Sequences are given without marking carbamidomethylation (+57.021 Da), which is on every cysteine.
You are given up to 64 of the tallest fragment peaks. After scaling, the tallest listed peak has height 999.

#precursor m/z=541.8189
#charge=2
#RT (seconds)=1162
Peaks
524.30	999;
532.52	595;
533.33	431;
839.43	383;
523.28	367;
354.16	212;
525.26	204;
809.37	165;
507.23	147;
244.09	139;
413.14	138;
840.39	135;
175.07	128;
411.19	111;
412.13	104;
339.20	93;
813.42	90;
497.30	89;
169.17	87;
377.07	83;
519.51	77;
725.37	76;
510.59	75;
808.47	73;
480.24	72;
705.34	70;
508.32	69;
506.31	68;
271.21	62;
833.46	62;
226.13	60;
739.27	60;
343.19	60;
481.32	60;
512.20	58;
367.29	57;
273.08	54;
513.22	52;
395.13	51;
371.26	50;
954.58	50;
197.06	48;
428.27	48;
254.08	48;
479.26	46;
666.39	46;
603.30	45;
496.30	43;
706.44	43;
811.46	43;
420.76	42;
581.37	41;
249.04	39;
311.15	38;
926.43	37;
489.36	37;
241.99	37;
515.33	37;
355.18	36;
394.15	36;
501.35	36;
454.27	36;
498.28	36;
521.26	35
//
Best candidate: RIPITGSNPK (confidence 99%)
Molecular formula: C47H83N15O14; Explained intensity: 27%; Backbone bonds with an ion: 7 of 9; Protein match: Glutamine synthetase (glnA1, P9WN39); Protein positions: 352-361; Species: Mycobacterium tuberculosis; Observed mass: 1081.623 Da; Peptide ends: one end was not made by the enzyme
Peak labels: 244.09 is y2; 603.30 is y6; 813.42 is y8; 926.43 is y9; 367.29 is b3; 480.24 is b4; 581.37 is b5; 725.37 is b7; 839.43 is b8; 226.13 is y2-H2O; 339.20 is a3; 811.46 is a8; 532.52 is precursor-H2O++; 840.39 is b8 iso1

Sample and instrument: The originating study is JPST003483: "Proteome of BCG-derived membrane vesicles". Species sampled: Mycobacterium tuberculosis variant bovis BCG. Conditions of this sample: strain: BCG; material: membrane vesicles; extract: SDS-PAGE in-gel tryptic digest. Cleaved with trypsin. Spectra from LTQ Orbitrap Velos Pro. The fragment scans are low resolution (about ±0.5 m/z).